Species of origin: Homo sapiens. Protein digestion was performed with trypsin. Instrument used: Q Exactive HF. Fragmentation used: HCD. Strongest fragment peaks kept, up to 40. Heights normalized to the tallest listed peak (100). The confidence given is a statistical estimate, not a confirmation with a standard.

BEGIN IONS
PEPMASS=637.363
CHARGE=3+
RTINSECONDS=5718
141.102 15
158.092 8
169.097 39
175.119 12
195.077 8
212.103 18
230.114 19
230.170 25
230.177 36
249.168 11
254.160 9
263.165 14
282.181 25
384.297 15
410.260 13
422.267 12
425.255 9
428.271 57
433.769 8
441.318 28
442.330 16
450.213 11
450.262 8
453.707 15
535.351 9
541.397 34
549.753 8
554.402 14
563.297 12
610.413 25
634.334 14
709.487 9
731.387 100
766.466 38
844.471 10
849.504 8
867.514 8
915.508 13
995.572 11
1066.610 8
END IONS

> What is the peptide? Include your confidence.
(tmt)-PTPIQTQAIPAIMSGR (99%)

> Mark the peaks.
y1 175.12; y4 450.21; y5 563.30; y6 634.33; y7 731.39; y8 844.47; y9 915.51; b2 428.27; b5 766.47; b6 867.51; b7 995.57; b8 1066.61; y1-NH3 158.09; b2-H2O 410.26; b6-H2O 849.50; internal PA-CO 141.10; internal PA 169.10; internal QT-H2O 212.10; internal QT 230.11; internal AIP 282.18; tag ion 230.17

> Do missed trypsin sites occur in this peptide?
Missed sites: 0.

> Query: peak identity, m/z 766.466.
m/z 766.466, ion b5, the first 5 residues (PTPIQ), charge 1+.